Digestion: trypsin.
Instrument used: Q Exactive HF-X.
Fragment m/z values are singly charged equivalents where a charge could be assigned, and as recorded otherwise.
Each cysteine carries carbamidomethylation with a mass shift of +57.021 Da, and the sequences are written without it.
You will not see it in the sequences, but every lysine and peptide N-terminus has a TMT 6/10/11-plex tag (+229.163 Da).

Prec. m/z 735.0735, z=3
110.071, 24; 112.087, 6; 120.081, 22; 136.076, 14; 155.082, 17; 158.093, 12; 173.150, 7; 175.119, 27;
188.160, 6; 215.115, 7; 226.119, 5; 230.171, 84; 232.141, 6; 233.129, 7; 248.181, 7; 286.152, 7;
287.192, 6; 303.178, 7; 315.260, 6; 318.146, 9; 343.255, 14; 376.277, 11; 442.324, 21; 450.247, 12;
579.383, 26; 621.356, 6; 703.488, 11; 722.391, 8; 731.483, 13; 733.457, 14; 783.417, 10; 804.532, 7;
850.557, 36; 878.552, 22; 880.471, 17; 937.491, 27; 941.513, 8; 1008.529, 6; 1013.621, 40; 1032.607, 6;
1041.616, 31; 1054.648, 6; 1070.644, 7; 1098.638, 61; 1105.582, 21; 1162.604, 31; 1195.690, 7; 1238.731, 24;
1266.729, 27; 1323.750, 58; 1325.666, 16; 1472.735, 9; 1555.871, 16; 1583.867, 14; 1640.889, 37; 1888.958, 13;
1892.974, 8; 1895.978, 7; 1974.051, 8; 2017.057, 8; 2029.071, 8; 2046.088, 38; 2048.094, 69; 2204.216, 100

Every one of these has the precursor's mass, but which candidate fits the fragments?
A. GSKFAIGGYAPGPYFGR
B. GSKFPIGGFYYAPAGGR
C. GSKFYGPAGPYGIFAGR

Answer: C (GSKFYGPAGPYGIFAGR). The number of matched b and y ions is 8 for A, 8 for B and 22 for C.

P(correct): 0.99
Peak identities: 112.087 [Imm-R-NH3], 120.081 [Imm-F], 136.076 [Imm-Y], 155.082 [internal GP], 158.093 [y(1)-NH3], 175.119 [y(1)], 215.115 [y(2)-NH3], 226.119 [internal GPA], 230.171 [intact tag], 232.141 [y(2)], 286.152 [y(3)-NH3], 287.192 [b(1)], 303.178 [y(3)], 318.146 [internal YGP], 450.247 [y(4)], 703.488 [a(3)], 731.483 [b(3)], 783.417 [y(7)], 850.557 [a(4)], 878.552 [b(4)], 880.471 [y(8)], 937.491 [y(9)], 1008.529 [y(10)], 1013.621 [a(5)], 1041.616 [b(5)], 1070.644 [a(6)], 1098.638 [b(6)], 1105.582 [y(11)], 1162.604 [y(12)], 1195.690 [b(7)], 1238.731 [a(8)], 1266.729 [b(8)], 1323.750 [b(9)], 1325.666 [y(13)], 1472.735 [y(14)], 1555.871 [a(11)], 1583.867 [b(11)], 1640.889 [b(12)]